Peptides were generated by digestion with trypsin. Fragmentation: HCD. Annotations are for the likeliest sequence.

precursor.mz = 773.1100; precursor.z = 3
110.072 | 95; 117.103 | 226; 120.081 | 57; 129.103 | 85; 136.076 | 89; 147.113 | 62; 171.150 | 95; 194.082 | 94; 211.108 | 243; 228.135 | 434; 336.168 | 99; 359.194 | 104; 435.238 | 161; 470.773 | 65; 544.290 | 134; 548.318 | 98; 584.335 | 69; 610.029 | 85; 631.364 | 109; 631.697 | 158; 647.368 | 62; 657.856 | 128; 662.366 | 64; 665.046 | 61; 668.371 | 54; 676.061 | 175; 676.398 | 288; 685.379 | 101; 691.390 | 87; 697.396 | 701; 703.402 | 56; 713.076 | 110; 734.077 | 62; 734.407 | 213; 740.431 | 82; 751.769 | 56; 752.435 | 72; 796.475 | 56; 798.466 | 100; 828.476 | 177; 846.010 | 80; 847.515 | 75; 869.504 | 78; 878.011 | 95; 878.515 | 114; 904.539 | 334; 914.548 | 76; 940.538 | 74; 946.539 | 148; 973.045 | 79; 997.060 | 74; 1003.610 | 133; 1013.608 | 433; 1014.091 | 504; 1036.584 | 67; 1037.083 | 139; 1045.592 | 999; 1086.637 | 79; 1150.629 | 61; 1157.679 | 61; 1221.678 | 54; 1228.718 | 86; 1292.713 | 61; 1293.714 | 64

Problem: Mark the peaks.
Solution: 147.113 y1 +K, 847.515 y7, 904.539 y8 +G, 1003.610 y9 +V, 1150.629 y10 +M(ox), 1221.678 y11 +A, 1292.713 y12 +A, 703.402 y13 2+ +L, 828.476 y15 2+ +IH, 878.011 y16 2+ +V, 946.539 y17 2+ +H, 997.060 y18 2+ +T, 665.046 y18 3+, 1045.592 y19 2+ +P, 697.396 y19 3+, 228.135 b2 +VQ, 662.366 b6, 584.335 b11 2+, 657.856 b12 2+ +M(ox), 129.103 y1-H2O, 1086.637 y10-CH4SO, 1157.679 y11-CH4SO, 1228.718 y12-CH4SO, 796.475 y15-CH4SO 2+, 846.010 y16-CH4SO 2+, 869.504 y16-NH3 2+, 1036.584 y19-H2O 2+, 1037.083 y19-NH3 2+, 211.108 b2-NH3, 751.769 parent-CH4SO 3+, 336.168 int PTH, 435.238 int PTHV, 548.318 int PTHVI, 685.379 int PTHVIH, 110.072 imm H, 120.081 imm F, 878.515 y16 2+ isotope, 1293.714 y12 isotope

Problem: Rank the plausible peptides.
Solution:
1. VQPTHVIHLAAM(ox)VGGLFRNIK | 90%